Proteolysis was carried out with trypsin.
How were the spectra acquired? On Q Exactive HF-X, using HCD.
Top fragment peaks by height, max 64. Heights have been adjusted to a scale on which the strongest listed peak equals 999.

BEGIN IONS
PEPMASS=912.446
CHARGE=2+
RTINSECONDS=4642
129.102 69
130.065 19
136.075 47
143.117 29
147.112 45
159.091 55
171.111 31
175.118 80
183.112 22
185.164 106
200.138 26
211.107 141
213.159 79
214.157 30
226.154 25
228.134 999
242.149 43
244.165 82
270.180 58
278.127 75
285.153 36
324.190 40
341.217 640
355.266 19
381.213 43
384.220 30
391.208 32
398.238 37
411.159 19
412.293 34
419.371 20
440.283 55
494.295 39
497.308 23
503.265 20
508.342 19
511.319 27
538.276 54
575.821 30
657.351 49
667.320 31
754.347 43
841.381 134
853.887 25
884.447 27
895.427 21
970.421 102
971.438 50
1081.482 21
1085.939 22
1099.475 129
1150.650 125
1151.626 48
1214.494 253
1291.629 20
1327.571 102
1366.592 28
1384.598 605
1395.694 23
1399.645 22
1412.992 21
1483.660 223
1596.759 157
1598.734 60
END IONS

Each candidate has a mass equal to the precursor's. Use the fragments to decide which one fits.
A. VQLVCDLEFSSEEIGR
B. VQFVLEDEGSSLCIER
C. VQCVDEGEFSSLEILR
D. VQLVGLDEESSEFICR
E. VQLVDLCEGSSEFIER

Answer: D
Count the b and y ions that match: 7 for A, 3 for B, 3 for C, 18 for D and 7 for E.

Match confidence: confident, 99%
Explained peaks: int GL-CO (143.117); int GL (171.111); y1 (175.118); int LV-CO (185.164); a2 (200.138); b2-NH3 (211.107); int LV (213.159); b2 (228.134); int QL (242.149); int LVG (270.180); y2 (278.127); b3-NH3 (324.190); b3 (341.217); y3 (391.208); int QLVG (398.238); a4 (412.293); b4 (440.283); b5 (497.308); y4 (538.276); y5 (667.320); y6 (754.347); y7 (841.381); y8 (970.421); y9 (1099.475); y10 (1214.494); y11 (1327.571); y12-H2O (1366.592); y12 (1384.598); y13 (1483.660); y14 (1596.759)